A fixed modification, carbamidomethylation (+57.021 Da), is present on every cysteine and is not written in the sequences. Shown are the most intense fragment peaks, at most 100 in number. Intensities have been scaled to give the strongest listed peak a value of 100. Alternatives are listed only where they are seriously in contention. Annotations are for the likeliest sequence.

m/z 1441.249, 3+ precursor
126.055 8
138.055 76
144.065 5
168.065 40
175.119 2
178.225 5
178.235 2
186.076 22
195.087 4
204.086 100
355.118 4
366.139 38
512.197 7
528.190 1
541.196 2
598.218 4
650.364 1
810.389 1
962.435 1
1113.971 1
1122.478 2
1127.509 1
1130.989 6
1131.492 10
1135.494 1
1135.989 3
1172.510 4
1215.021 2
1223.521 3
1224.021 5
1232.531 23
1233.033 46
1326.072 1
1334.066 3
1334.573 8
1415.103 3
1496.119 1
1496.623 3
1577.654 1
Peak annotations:
mz,ion
175.119,y1+
650.364,y5+
810.389,y6+
195.087,b2+
355.118,b3+
541.196,b4+
598.218,b5+
138.055,oxonium HexNAc fragment
144.065,oxonium HexNAc fragment
168.065,oxonium HexNAc-2H2O
186.076,oxonium HexNAc-H2O
204.086,oxonium HexNAc
366.139,oxonium HexHexNAc
512.197,oxonium HexHexNAcFuc
528.190,oxonium Hex2HexNAc
1130.989,Y0++
1232.531,Y1++
1334.066,Y2++
1415.103,Y3++
1496.119,Y4++
1131.492,Y0++ 13C
1233.033,Y1++ 13C
1334.573,Y2++ 13C
1496.623,Y4++ 13C
Ranking:
- GHCWGPGPTQCVNCSQFLR with an N-glycan of about 2061 Da, composition not settled 0.90
Observed mass: 4320.725 Da

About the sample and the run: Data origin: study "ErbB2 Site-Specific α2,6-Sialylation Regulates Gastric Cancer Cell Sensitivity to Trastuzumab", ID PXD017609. Origin (species): Homo sapiens. ErbB2 immunoprecipitation, SDS-PAGE, ~185 kDa band excised, reduced, alkylated, in-gel trypsin digestion; nanoLC C18 on Orbitrap Fusion Lumos, top-10 DDA with HexNAc oxonium ion (m/z 204.087) triggered stepped HCD and CID. Recorded for this sample: material: ErbB2 immunoprecipitate, gel band. The digestion used trypsin. Fragmentation used: HCD.